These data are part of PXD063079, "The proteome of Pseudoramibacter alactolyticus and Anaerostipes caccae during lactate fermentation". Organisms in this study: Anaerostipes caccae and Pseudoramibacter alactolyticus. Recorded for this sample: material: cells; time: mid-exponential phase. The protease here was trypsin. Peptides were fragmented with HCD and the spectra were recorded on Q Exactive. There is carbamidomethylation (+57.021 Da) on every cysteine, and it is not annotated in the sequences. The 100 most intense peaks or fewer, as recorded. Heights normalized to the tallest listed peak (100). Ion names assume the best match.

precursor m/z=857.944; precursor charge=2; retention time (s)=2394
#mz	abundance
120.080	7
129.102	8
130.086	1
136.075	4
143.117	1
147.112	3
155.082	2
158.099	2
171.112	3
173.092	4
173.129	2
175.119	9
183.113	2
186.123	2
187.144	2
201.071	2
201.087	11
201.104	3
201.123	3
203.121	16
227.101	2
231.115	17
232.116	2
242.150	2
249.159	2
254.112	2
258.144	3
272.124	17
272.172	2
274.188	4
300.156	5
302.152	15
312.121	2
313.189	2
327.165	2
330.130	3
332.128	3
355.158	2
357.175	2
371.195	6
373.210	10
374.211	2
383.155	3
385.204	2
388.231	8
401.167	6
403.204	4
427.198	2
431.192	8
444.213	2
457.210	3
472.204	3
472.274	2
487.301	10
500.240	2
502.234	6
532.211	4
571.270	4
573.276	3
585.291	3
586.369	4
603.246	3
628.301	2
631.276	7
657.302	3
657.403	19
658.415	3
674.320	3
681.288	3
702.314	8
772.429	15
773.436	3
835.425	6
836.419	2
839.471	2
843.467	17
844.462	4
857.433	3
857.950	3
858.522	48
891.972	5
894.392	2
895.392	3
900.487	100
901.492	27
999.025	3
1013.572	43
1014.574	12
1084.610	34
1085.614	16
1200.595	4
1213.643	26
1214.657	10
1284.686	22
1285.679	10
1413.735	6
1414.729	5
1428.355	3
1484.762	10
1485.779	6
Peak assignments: [(900.49, "y9"), (1013.57, "y10"), (1084.61, "y11"), (901.49, "y9+i"), (1213.64, "y12"), (1284.69, "y13"), (657.40, "y6"), (843.47, "y8"), (231.12, "b2"), (272.12, "AEA internal"), (1085.61, "y11+i"), (203.12, "a2"), (302.15, "b3"), (772.43, "y7"), (1014.57, "y10+i"), (201.09, "AE internal"), (1214.66, "y12+i"), (1484.76, "y15"), (487.30, "y4"), (1285.68, "y13+i"), (175.12, "y1"), (388.23, "y3"), (431.19, "b4"), (702.31, "b7"), (631.28, "b6"), (1413.74, "y14"), (502.23, "b5"), (401.17, "AEAE internal"), (300.16, "VAE internal"), (1414.73, "y14+i"), (173.09, "AE-CO internal"), (274.19, "y2"), (586.37, "y5"), (403.20, "a4"), (773.44, "y7+i"), (171.11, "VA internal"), (330.13, "EAE internal"), (674.32, "a7"), (357.18, "LGAD internal"), (312.12, "EAE-H2O internal"), (313.19, "VVN internal"), (254.11, "AEA-H2O internal"), (242.15, "ALG internal"), (232.12, "b2+i"), (143.12, "VA-CO internal")]
Peptide call: MVAEAEALGADAVVNVR
How sure: confident
Chemical formula: C72H123N21O25S
Theoretical neutral mass: 1713.8720 Da
Share of listed intensity explained: 72%
Bonds covered: 15 of 16
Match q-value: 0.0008
Source protein: UPF0145 protein HMP0721_2405 (HMP0721_2405, E6MK69)
Protein's organism: Pseudoramibacter alactolyticus
Order not shown by the fragments: M1-V2